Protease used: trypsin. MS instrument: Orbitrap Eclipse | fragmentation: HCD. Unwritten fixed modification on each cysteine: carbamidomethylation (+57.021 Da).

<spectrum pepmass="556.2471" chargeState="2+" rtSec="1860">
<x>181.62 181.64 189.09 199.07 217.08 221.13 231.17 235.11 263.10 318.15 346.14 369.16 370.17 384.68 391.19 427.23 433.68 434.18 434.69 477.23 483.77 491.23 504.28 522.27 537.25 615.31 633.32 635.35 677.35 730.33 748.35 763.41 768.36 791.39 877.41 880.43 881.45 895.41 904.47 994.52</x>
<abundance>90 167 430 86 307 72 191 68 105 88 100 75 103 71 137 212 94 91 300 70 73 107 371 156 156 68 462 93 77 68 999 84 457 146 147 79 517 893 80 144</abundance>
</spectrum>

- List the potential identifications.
  1. DTFDELRES	99%

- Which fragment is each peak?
  y(6) at 748.35, y(7) at 895.41, y(5) at 633.32, a(2) at 189.09, y(4) at 504.28, b(2) at 217.08, b(7) at 877.41, y(3) at 391.19, FD internal at 263.10, b(3)-18 at 346.14, b(2)-18 at 199.07, y(6)-18 at 730.33, FD-28 internal at 235.11, y(5)-18 at 615.31

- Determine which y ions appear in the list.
  y3, y4, y5, y6 and y7.